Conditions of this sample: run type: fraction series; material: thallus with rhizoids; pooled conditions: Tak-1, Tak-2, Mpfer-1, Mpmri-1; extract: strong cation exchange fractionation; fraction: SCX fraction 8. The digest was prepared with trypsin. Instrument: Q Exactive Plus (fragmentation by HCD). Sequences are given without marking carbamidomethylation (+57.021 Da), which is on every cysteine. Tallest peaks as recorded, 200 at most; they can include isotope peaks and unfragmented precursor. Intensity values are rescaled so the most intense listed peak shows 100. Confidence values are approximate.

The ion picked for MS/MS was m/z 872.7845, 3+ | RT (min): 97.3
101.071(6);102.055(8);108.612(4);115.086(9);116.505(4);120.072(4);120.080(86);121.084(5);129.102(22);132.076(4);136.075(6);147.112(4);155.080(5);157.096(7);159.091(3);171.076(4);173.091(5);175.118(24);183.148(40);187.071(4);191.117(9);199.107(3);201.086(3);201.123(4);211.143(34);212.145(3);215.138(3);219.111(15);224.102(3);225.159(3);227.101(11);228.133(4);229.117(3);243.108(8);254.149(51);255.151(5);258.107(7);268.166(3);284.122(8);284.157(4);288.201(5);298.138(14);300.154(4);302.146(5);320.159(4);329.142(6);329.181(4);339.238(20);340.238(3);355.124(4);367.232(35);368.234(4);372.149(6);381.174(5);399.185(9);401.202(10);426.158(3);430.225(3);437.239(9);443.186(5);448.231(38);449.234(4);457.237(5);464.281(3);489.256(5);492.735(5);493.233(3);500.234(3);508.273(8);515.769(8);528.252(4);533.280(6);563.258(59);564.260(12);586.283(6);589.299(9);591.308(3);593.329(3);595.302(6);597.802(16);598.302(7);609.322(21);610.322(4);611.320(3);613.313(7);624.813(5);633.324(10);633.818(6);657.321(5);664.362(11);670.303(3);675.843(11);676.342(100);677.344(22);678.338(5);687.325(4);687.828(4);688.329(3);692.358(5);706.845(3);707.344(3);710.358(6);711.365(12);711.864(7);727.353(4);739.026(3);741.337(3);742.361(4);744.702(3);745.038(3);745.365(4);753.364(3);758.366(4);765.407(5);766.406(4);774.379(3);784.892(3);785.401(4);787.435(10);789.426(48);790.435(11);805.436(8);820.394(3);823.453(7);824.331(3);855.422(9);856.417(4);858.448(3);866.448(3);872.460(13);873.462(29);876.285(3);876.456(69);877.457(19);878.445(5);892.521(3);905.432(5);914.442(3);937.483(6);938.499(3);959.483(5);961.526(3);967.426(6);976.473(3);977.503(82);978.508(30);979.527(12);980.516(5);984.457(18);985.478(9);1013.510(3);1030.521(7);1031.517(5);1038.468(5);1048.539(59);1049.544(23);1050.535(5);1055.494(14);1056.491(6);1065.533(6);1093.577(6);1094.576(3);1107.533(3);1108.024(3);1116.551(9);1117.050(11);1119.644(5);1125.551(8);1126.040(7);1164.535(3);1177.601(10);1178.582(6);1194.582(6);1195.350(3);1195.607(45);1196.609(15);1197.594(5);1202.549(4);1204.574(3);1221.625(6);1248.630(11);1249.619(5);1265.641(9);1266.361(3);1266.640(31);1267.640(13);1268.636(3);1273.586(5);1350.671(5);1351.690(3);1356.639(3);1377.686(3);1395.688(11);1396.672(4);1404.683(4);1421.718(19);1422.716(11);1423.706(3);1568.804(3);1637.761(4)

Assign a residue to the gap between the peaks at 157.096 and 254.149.
The two peaks differ by 97.053; this matches proline (P), residue mass 97.053.

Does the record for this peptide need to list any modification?
Nope.

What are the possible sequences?
GVPLPEATTLNQEAFATSLIDCLR [high]

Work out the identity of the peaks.
* 101.071 = imm Q
* 102.055 = imm E
* 120.080 = imm F
* 121.084 = imm F isotope
* 129.102 = a2
* 155.080 = internal-AT-H2O
* 157.096 = b2
* 173.091 = internal-AT
* 175.118 = y1
* 183.148 = internal-PL-CO
* 191.117 = internal-AF-CO
* 199.107 = internal-PE-CO
* 201.086 = internal-EA
* 201.123 = internal-SL
* 211.143 = internal-PL
* 212.145 = internal-PL isotope
* 215.138 = internal-TL
* 219.111 = internal-AF
* 227.101 = internal-PE
* 228.133 = internal-LN
* 229.117 = internal-ID
* 243.108 = internal-NQ
* 254.149 = b3
* 255.151 = b3 isotope
* 258.107 = internal-QE
* 288.201 = y2
* 298.138 = internal-PEA
* 302.146 = internal-FAT-H2O
* 320.159 = internal-FAT
* 329.142 = internal-QEA
* 329.181 = internal-TLN
* 339.238 = a4
* 340.238 = a4 isotope
* 367.232 = b4
* 368.234 = b4 isotope
* 372.149 = internal-NQE
* 399.185 = internal-PEAT
* 430.225 = internal-TTLN
* 437.239 = internal-PLPE
* 443.186 = internal-NQEA
* 448.231 = y3
* 449.234 = y3 isotope
* 457.237 = internal-TLNQ
* 464.281 = b5
* 489.256 = y8^2+
* 500.234 = internal-PEATT
* 508.273 = internal-PLPEA
* 515.769 = y9-H2O^2+
* 563.258 = y4
* 564.260 = y4 isotope
* 589.299 = y10-H2O^2+
* 593.329 = b6
* 609.322 = internal-PLPEAT
* 610.322 = internal-PLPEAT isotope
* 611.320 = internal-PLPEAT 2nd isotope
* 613.313 = internal-PEATTL
* 664.362 = b7
* 676.342 = y5
* 677.344 = y5 isotope
* 753.364 = y13-H2O^2+
* 765.407 = b8
* 766.406 = b8 isotope
* 789.426 = y6
* 790.435 = y6 isotope
* 858.448 = y7-H2O
* 876.456 = y7
* 877.457 = y7 isotope
* 961.526 = b10-H2O
* 977.503 = y8
* 978.508 = y8 isotope
* 1030.521 = y9-H2O
* 1031.517 = y9-H2O isotope
* 1048.539 = y9
* 1049.544 = y9 isotope
* 1093.577 = b11
* 1094.576 = b11 isotope
* 1116.551 = y20-H2O^2+
* 1117.050 = y20-H2O^2+ isotope
* 1125.551 = y20^2+
* 1177.601 = y10-H2O
* 1178.582 = y10-NH3
* 1195.607 = y10
* 1196.609 = y10 isotope
* 1248.630 = y11-H2O
* 1249.619 = y11-NH3
* 1266.640 = y11
* 1267.640 = y11 isotope
* 1268.636 = y11 2nd isotope
* 1350.671 = b13
* 1377.686 = y12-H2O
* 1395.688 = y12
* 1404.683 = b14-NH3
* 1421.718 = b14
* 1422.716 = b14 isotope

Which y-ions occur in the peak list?
y1, y2, y3, y4, y5, y6, y7, y8, y9, y10, y11, y12 and y20.

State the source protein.
EF-hand domain-containing protein (AXG93_2953s1030, A0A176WMY0), residues 74 to 97.